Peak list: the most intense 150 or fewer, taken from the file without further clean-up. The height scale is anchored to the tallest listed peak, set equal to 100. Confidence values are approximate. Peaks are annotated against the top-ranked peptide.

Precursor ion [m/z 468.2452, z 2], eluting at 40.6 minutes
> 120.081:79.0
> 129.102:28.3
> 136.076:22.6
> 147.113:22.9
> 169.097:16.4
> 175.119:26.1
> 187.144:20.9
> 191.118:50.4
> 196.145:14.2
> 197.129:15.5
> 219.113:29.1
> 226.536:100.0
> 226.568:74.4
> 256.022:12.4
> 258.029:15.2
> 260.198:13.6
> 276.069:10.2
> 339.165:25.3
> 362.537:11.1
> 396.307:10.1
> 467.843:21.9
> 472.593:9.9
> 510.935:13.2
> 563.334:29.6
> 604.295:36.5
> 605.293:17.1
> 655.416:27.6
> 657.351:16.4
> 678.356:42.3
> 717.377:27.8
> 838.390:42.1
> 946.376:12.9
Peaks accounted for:
147.11 y1
260.20 y2
604.30 y6
717.38 y7
219.11 b2
129.10 y1-H2O
191.12 a2
120.08 Imm-F
Candidate: AFIGGDDLK, probability 98%
Modified residues: none; Calculated monoisotopic mass: 934.4760 Da; Share of listed intensity explained: 32%; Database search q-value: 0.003; Precursor neutral mass: 934.476 Da

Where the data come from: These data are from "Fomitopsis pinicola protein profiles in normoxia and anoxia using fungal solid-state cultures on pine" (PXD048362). Biological source: Fomitopsis pinicola. enzyme=trypsin. These spectra were measured on Orbitrap Exploris 480.